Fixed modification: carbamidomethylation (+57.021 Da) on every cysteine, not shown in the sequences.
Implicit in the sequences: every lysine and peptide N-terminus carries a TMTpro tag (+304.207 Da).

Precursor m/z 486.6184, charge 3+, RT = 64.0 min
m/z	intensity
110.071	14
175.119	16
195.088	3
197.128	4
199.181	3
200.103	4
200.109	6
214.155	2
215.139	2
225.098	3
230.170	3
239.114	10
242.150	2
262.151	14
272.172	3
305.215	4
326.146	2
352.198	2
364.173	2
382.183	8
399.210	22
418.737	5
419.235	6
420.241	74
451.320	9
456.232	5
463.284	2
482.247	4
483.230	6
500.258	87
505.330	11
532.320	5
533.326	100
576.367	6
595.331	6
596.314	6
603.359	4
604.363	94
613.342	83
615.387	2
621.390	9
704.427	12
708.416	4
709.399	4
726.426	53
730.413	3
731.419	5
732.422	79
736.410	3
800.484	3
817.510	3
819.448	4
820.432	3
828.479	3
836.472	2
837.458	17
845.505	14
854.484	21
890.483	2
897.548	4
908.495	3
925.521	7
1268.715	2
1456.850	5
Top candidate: DIAQLLTHSR (0.99)
Modified residues: only the fixed ones
Formula: C57[13C]7H109N17[15N]2O19
Theoretical neutral mass: 1456.8323 Da
Error: +0.8 ppm
Bonds covered: 9 of 9
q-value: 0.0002
Protein: Protein SCAI (Scai, A0A8I6GB80)
Location: 514-523
Protein's organism: Rattus norvegicus
Precursor neutral mass: 1456.833 Da
Order not fixed by the main ion series: none
Assigned peaks: y_1+ 175.12 | y_2+ 262.15 | y_3+ 399.21 | y_3++ 200.11 | y_4+ 500.26 | y_5+ 613.34 | y_6+ 726.43 | y_7+ 854.48 | y_8+ 925.52 | b_1+ 420.24 | b_2+ 533.33 | b_3+ 604.36 | b_4+ 732.42 | b_5+ 845.51 | y_3-NH3+ 382.18 | y_4-H2O+ 482.25 | y_4-NH3+ 483.23 | y_5-H2O+ 595.33 | y_5-NH3+ 596.31 | y_6-H2O+ 708.42 | y_6-NH3+ 709.40 | y_7-H2O+ 836.47 | y_7-NH3+ 837.46 | y_7-H2O++ 418.74 | y_7-NH3++ 419.24 | y_8-NH3+ 908.50 | b_5-NH3+ 828.48 | a_2+ 505.33 | a_3+ 576.37 | a_4+ 704.43 | a_5+ 817.51 | internal LT-H2O 197.13 | internal AQ 200.10 | internal QL-CO 214.16 | internal LT 215.14 | internal HS 225.10 | internal TH 239.11 | internal QL 242.15 | internal THS 326.15 | internal LTH 352.20 | immonium H 110.07 | cleaved tag 305.22

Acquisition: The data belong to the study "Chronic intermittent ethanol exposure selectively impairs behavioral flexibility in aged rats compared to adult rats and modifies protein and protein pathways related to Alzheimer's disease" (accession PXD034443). Taxon: Rattus norvegicus. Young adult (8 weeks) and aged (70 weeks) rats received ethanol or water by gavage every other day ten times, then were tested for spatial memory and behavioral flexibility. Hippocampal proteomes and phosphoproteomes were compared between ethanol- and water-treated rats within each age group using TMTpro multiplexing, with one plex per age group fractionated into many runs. Sample details: material: hippocampus; time: young adult (8 weeks old at start); tmt mix: ethanol gavage and water gavage rats; fraction: 11. Protease used: trypsin. The data come from Q Exactive HF.